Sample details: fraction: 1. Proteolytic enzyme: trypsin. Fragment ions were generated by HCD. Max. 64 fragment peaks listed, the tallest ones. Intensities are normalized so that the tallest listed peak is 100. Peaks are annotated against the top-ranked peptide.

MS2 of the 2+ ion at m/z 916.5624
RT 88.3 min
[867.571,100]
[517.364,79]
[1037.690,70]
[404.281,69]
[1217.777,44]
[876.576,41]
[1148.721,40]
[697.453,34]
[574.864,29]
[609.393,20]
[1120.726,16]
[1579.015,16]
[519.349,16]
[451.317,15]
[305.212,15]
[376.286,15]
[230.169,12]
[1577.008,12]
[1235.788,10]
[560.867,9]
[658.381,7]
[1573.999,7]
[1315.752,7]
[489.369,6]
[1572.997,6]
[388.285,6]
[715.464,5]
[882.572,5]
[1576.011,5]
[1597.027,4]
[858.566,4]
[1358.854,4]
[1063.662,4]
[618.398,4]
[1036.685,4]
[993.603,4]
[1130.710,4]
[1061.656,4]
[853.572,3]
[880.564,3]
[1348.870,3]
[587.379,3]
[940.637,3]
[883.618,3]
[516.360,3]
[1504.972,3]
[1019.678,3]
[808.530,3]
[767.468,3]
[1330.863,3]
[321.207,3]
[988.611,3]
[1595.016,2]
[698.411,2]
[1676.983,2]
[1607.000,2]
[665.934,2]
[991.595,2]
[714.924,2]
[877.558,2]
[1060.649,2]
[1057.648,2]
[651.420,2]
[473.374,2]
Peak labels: 451.317 is y1, 883.618 is y2, 940.637 is y3, 1037.690 is y4, 519.349 is y4²⁺, 1315.752 is y6, 658.381 is y6²⁺, 714.924 is y7²⁺, 404.281 is b1, 517.364 is b2, 1019.678 is y4-H2O, 1120.726 is y5-H3PO4, 560.867 is y5-H3PO4²⁺, 1217.777 is y6-H3PO4, 609.393 is y6-H3PO4²⁺, 1330.863 is y7-H3PO4, 665.934 is y7-H3PO4²⁺, 697.453 is b4-H3PO4, 376.286 is a1, 489.369 is a2, 867.571 is precursor-H3PO4²⁺, 587.379 is int PGK(tmtpro), 305.212 is cleaved tag
Leading candidate: (tmtpro)-VIPT(ph)PGK(tmtpro)K(tmtpro)
Confidence: 0.99
Chemical formula: C63[13C]21H146N13[15N]6O22P
Matched intensity: 66%
Backbone bonds with an ion: 6 of 7
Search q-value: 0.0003
Observed mass: 1831.110 Da
Stretches of unproven order: P3-T4